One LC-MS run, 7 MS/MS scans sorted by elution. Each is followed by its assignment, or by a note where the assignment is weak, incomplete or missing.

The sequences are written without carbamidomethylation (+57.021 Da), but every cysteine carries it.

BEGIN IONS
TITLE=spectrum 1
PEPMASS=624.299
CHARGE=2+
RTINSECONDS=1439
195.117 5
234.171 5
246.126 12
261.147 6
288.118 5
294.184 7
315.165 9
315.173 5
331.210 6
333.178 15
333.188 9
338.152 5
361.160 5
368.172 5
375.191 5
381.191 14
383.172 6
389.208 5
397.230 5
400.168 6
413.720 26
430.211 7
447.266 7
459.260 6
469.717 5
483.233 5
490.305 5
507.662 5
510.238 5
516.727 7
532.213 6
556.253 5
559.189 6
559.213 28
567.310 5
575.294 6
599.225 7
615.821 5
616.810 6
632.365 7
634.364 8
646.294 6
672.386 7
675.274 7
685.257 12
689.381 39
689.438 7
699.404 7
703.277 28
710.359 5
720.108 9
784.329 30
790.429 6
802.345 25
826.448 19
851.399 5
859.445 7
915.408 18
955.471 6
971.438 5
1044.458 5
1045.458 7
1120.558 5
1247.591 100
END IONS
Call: [Formyl]-TYEHGSVIEGK
Assignment confidence: more likely than not
Could also be: T[Formyl]YEHGSVIEGK, less likely
Precursor neutral mass: 1246.583 Da
Fragment assignments (first sequence):
ion	m/z
y3-H2O	315.165
y3	333.178
y8²⁺	413.720
b4	559.213
y6	632.365
a6	675.274
b6-H2O	685.257
y7	689.381
b6	703.277
b7-H2O	784.329
b7	802.345
y8	826.448
b8	915.408
y9	955.471
b9	1044.458
p	1247.591

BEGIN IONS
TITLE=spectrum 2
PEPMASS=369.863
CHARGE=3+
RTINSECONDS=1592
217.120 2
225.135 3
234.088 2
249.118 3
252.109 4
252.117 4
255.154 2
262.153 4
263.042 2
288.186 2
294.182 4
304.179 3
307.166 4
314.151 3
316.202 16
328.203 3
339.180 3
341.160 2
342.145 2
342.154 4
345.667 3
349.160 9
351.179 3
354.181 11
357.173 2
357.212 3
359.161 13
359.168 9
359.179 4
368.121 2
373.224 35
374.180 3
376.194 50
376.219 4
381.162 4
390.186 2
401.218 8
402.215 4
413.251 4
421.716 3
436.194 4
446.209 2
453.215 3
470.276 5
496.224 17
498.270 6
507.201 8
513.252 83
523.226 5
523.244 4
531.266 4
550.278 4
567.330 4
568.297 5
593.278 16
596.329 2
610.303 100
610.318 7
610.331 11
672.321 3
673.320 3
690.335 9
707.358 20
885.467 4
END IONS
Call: GFT[Dehydrated]LPPHNSR
Assignment confidence: highly likely
PTMs: dehydration on T3
Molecular formula: C50H74N16O13
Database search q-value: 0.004
Precursor neutral mass: 1106.567 Da
Order taken from the database: G1-L4, S9-R10
Fragment assignments:
ion	m/z
HN internal	252.109
y2	262.153
T[Dehydrated]LP internal	294.182
y6-NH3²⁺	345.667
PHN internal	349.160
y6²⁺	354.181
y3-NH3	359.168
a4	373.224
y3	376.194
b4	401.218
y7-NH3²⁺	402.215
PHNS internal	436.194
a5	470.276
y4-NH3	496.224
b5	498.270
y4	513.252
y5-NH3	593.278
y5	610.303
y6-NH3	690.335
y6	707.358
y8-H2O	885.467

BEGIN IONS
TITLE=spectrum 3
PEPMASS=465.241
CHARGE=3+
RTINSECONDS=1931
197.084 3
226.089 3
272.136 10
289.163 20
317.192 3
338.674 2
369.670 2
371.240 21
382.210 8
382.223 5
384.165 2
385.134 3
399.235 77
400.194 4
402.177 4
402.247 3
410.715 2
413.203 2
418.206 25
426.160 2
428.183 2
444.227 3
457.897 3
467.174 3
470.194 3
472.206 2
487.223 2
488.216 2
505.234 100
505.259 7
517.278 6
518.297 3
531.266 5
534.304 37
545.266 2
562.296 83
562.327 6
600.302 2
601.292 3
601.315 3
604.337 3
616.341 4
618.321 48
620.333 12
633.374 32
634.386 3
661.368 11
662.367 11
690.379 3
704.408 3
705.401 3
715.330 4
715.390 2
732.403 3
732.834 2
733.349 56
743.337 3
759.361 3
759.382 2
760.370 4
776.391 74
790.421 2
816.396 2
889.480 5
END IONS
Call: no reliable match
Precursor neutral mass: 1392.701 Da

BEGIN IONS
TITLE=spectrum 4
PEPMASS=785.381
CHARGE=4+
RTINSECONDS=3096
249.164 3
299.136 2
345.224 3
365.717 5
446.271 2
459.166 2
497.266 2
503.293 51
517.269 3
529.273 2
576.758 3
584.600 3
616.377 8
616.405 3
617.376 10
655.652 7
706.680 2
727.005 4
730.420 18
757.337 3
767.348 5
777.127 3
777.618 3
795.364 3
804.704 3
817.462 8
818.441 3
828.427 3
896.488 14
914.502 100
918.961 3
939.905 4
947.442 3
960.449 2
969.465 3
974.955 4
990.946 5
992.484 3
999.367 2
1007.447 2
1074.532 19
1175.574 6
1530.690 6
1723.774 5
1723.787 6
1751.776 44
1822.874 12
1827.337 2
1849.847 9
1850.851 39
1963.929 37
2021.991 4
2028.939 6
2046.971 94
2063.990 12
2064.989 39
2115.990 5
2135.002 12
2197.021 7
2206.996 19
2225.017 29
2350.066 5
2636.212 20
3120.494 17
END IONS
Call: KHNHGFMWNEHLGYVLTCPSNLGTGLR
Assignment confidence: more likely than not
Precursor neutral mass: 3137.495 Da
Fragment assignments:
ion	m/z
PSN internal	299.136
y3	345.224
y7²⁺	365.717
y4	446.271
CPSN internal	459.166
y5	503.293
b4	517.269
b9²⁺	576.758
b14³⁺	584.600
y6	616.377
y7	730.420
b12-H2O²⁺	757.337
y8	817.462
y9-H2O	896.488
y9	914.502
y10	1074.532
y11	1175.574
a14	1723.787
b14	1751.776
b15	1850.851
b16	1963.929
b17-H2O	2046.971
b17	2064.989
a18	2197.021
b18-H2O	2206.996
b18	2225.017
b22	2636.212

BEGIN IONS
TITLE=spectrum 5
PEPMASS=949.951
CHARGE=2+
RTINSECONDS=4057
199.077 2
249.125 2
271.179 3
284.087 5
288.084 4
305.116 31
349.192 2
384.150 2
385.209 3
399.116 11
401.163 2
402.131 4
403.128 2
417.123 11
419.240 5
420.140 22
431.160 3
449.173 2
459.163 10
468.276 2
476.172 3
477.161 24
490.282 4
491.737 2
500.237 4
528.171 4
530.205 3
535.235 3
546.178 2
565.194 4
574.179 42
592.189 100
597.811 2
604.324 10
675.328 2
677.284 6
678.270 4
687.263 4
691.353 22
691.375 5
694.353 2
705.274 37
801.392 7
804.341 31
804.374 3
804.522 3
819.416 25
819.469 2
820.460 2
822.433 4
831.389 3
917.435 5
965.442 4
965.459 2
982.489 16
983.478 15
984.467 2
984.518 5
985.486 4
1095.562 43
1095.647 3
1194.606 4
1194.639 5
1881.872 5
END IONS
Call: [Formyl]-FEDGDLVLFQSNAM[Oxidation]LR
Assignment confidence: about even
Precursor neutral mass: 1897.887 Da
Fragment assignments:
ion	m/z
y2-NH3	271.179
DGD internal	288.084
b2	305.116
GDLV internal	385.209
b3-H2O	402.131
EDGD internal	417.123
b3	420.140
b4	477.161
y8²⁺	491.737
b5-H2O	574.179
b5	592.189
y10²⁺	597.811
b6-H2O	687.263
b6	705.274
b7	804.341
b8	917.435
y8-NH3	965.459
y8	982.489
y9	1095.562
y10	1194.639

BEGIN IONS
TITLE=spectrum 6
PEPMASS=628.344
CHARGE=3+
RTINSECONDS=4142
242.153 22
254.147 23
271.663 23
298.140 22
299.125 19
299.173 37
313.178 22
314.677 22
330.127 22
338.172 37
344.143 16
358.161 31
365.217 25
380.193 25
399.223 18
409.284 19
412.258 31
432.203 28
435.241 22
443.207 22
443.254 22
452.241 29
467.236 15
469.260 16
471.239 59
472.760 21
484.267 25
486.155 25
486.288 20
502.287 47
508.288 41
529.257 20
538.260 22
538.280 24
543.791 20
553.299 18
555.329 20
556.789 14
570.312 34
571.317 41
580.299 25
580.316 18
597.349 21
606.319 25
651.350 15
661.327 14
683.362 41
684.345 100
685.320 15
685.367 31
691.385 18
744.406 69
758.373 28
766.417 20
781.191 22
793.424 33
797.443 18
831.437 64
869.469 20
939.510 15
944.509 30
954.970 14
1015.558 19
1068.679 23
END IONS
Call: unidentified
Precursor neutral mass: 1882.010 Da

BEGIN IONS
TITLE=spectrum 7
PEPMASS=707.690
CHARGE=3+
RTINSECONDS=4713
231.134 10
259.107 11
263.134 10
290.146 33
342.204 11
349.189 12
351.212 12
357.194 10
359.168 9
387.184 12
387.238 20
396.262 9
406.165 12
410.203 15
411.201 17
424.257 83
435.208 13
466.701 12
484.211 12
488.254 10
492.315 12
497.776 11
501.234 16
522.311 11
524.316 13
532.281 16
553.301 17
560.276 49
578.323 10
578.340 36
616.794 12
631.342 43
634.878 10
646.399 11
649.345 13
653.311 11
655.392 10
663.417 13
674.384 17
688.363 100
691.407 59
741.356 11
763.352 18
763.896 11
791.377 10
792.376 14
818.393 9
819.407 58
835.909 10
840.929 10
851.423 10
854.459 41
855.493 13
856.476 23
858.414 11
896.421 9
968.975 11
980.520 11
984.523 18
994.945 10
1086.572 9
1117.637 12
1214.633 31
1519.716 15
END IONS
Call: PVNLPGIYEFTAMGLLDDR
Assignment confidence: highly likely
PTMs: none
Molecular formula: C96H149N23O29S
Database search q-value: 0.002
Precursor neutral mass: 2120.048 Da
Order taken from the database: P1-L4, P5-G6, Y8-A12, L15-D17, D18-R19
Fragment assignments:
ion	m/z
y2	290.146
LLD internal	342.204
a4	396.262
y7²⁺	410.203
b4	424.257
y4-NH3	501.234
b6	578.323
y5	631.342
a7	663.417
b7-NH3	674.384
y6	688.363
b7	691.407
y14-NH3²⁺	792.376
y7	819.407
b11-NH3	1214.633

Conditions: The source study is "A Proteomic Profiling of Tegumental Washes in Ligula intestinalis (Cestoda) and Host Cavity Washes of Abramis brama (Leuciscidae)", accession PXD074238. The sample: extract: PBS wash with protease inhibitors. The proteins were cleaved with trypsin. Analysis was carried out on timsTOF Pro.